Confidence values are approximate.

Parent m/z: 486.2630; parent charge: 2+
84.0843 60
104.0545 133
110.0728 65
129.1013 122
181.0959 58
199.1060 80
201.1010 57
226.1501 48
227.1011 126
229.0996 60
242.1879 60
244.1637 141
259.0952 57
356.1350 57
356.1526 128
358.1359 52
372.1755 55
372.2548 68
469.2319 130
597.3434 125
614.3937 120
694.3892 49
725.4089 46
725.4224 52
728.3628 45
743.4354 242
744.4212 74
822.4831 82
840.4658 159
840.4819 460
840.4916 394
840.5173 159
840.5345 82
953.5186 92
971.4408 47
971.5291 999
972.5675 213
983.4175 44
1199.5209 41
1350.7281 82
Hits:
  MPEELKPK (99%)
Calculated mass: 970.5158 Da
Intensity explained: 31%
Bond coverage: 5 of 7
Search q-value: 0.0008
Order taken from the database: E4-L5, P7-K8
Annotated peaks:
  244.16 y2
  372.25 y3
  614.39 y5
  743.44 y6
  840.48 y7
  229.10 b2
  728.36 b6
  129.10 y1-H2O
  725.42 y6-H2O
  822.48 y7-H2O
  372.18 int. EEL
  104.05 imm. M

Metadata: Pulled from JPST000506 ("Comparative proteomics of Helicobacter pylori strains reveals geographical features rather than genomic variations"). Conditions of this sample: organism: Helicobacter pylori. enzyme=trypsin.